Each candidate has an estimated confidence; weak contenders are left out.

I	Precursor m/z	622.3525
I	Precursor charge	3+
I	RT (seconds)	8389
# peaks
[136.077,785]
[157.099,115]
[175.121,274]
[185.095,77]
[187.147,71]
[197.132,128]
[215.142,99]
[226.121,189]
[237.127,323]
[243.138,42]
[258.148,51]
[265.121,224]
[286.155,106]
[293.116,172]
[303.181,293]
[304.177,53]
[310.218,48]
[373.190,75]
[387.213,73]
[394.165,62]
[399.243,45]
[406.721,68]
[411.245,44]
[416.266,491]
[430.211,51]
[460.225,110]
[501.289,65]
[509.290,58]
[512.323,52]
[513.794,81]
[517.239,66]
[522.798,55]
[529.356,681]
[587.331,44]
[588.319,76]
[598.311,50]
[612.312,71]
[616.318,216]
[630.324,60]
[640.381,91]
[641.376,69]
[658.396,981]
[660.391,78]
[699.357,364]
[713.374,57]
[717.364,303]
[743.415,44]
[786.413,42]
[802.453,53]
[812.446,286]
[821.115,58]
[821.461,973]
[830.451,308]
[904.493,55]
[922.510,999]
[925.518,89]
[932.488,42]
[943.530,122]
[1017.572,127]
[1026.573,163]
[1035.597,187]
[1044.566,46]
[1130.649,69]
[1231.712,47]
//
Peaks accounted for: Y immonium = 136.077, a2+ = 157.099, y1+ = 175.121, b2+ = 185.095, int TL-CO = 187.147, int TL-H2O = 197.132, int TL = 215.142, int PQ = 226.121, int TY-CO = 237.127, int EL = 243.138, int GVT = 258.148, int TY = 265.121, y2-NH3+ = 286.155, int YE = 293.116, y2+ = 303.181, int PQF = 373.190, int TYE = 394.165, y3-NH3+ = 399.243, y3+ = 416.266, int PQFG = 430.211, b4+ = 460.225, y4-NH3+ = 512.323, y4+ = 529.356, a6+ = 588.319, b6-H2O+ = 598.311, b6+ = 616.318, y5-H2O+ = 640.381, y5+ = 658.396, b7-H2O+ = 699.357, b7+ = 717.364, a8+ = 802.453, b8-H2O+ = 812.446, y6+ = 821.461, b8+ = 830.451, y7-H2O+ = 904.493, y7+ = 922.510, b9-H2O+ = 925.518, b9+ = 943.530, b10-H2O+ = 1026.573, y8+ = 1035.597, y10-H2O+ = 1231.712
First choice: SPQFGVTLLTYELLQR, near certain
Modified residues: none
Chemical formula: C86H137N21O25
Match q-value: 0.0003
Species: Homo sapiens
Cleavage: one end was not made by the enzyme

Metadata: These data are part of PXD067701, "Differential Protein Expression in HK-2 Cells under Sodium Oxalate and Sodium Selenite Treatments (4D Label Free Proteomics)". Origin (species): Homo sapiens. The sample: strain: HK-2; material: cells; treatment: sodium oxalate. The proteins underwent trypsin digestion. Note that the data were acquired on Q Exactive with HCD fragmentation.